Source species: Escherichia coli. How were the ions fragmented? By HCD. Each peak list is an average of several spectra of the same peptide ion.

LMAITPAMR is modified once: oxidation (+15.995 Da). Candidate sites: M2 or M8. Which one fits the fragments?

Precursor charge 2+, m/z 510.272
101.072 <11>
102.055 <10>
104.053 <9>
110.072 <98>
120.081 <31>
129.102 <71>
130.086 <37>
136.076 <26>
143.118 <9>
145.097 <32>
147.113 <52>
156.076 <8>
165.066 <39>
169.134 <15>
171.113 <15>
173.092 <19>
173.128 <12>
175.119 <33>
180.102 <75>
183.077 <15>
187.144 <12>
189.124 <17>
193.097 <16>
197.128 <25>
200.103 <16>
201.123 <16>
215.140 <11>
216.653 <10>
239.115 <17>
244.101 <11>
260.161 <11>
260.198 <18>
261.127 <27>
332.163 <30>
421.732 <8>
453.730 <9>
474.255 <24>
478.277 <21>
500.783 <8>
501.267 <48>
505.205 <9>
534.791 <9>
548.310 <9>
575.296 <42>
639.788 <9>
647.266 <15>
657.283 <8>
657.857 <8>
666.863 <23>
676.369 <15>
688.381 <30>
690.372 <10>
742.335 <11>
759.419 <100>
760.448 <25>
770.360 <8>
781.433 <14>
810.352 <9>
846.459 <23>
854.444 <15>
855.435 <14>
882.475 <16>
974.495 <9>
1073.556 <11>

The modification lies on M2, hence LM(+15.99)AITPAMR. The modification must be on M2, not on M8, to fit b3 at 332.163, y5 at 575.296 and y7 at 759.419.

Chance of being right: 99%
Ion assignments: 104.053 [immonium M] | 175.119 [y1] | 197.128 [b2-CH4SO] | 261.127 [b2] | 332.163 [b3] | 421.732 [y8-CH4SO 2+] | 453.730 [y8 2+] | 478.277 [prec-CH4SO 2+] | 501.267 [prec-H2O 2+] | 575.296 [y5] | 688.381 [y6] | 759.419 [y7] | 781.433 [b8-CH4SO]